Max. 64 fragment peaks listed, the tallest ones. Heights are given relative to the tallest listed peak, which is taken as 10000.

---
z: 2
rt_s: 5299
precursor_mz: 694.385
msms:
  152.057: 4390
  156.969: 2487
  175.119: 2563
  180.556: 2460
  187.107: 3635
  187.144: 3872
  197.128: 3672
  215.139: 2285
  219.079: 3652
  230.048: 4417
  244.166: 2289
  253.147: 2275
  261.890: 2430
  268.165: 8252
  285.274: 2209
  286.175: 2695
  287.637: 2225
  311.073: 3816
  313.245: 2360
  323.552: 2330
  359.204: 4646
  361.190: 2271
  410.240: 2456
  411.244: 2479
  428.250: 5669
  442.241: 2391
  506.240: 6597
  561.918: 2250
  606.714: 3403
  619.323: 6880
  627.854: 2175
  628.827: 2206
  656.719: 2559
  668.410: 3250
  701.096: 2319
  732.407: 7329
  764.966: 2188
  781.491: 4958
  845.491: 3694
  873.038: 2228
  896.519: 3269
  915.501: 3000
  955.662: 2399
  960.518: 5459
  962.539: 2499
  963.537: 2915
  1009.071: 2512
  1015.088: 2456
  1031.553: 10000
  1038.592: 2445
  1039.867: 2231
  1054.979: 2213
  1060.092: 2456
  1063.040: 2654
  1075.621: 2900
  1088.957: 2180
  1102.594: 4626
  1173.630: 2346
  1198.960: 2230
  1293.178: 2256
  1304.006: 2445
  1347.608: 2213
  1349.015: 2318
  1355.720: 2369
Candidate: ITAAADILLM(ox)PSR - uncertain / LTAAADILLM(ox)PSR - uncertain
Peak labels, assuming the first:
1031.553 y9
268.165 b3-18
732.407 y6
619.323 y5
506.240 y4
428.250 b5
960.518 y8
781.491 y7-64
359.204 y3
1102.594 y10
187.144 a2
845.491 y7
197.128 b2-18
896.519 y8-64
668.410 y6-64
286.175 b3
175.119 y1
410.240 b5-18
1038.592 y10-64
442.241 y4-64
1173.630 y11
215.139 b2

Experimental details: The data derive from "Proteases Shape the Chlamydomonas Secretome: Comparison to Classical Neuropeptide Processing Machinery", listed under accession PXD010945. Origin (species): Chlamydomonas reinhardtii. Recorded for this sample: material: soluble secretome of mating gametes; extract: SDS-PAGE gel slice, tryptic digest. Proteolysis was carried out with trypsin. Data were collected on Orbitrap Fusion.